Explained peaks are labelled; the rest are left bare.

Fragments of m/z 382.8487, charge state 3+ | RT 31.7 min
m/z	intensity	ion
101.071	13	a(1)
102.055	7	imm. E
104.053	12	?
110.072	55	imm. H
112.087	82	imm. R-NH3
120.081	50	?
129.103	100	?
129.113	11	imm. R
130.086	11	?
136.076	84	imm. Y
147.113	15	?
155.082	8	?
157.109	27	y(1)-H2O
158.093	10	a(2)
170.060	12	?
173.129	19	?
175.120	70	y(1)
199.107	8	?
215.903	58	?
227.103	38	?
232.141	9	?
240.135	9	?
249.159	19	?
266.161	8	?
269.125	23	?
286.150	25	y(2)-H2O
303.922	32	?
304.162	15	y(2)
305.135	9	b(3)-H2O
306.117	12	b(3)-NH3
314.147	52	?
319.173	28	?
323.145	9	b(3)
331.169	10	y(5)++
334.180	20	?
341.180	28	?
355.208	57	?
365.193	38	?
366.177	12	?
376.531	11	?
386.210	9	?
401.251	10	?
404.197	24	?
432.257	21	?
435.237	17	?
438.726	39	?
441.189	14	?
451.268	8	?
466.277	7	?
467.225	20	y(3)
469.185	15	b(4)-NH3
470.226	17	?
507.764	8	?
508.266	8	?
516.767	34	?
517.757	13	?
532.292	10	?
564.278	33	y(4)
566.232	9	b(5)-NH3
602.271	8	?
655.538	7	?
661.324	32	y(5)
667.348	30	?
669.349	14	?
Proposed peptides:
- QGHYPPYER [confident]
Formula: C52H71N15O15
Monoisotopic mass: 1145.5254 Da
Precursor error: -1.0 ppm
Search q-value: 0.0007
Protein match: Tight junction protein ZO-3 (Tjp3, Q9QXY1)
Residues: 594-602
Taxon: Mus musculus
Residues the ladder does not order: Q1-H3

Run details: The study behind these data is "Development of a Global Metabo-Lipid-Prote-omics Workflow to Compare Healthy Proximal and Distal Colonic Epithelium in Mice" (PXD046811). organism=Mus musculus. Experimental condition: genotype: wild type; health: healthy. The digesting enzyme was trypsin. MS instrument: Q Exactive HF-X | fragmentation: HCD.